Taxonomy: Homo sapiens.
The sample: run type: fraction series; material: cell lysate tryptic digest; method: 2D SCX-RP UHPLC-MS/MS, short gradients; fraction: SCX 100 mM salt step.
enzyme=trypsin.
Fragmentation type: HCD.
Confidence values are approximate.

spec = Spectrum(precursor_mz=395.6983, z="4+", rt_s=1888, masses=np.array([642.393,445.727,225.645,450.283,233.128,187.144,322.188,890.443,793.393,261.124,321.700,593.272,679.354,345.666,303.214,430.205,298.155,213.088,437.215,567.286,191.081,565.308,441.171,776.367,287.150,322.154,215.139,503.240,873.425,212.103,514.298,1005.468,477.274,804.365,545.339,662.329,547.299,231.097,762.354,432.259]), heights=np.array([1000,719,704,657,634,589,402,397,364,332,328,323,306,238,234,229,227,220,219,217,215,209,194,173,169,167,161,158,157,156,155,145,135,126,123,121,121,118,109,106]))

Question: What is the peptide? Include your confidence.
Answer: PYWKDPNNDFRK
Posterior probability: 99%

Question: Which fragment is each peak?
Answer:
m/z 212.10: internal PN
m/z 213.09: internal DP
m/z 225.65: y3 2+
m/z 233.13: a2
m/z 261.12: b2
m/z 303.21: y2
m/z 345.67: b5 2+
m/z 430.21: internal WKD
m/z 437.22: y7-NH3 2+
m/z 441.17: internal DPNN
m/z 445.73: y7 2+
m/z 450.28: y3
m/z 503.24: y8 2+
m/z 547.30: y4-H2O
m/z 565.31: y4
m/z 567.29: y9 2+
m/z 593.27: internal YWKD
m/z 662.33: y5-NH3
m/z 679.35: y5
m/z 776.37: y6-NH3
m/z 793.39: y6
m/z 873.43: y7-NH3
m/z 890.44: y7
m/z 1005.47: y8

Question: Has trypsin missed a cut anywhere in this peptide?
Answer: 2, after K4 and R11.

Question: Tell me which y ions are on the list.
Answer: y2, y3, y4, y5, y6, y7, y8 and y9.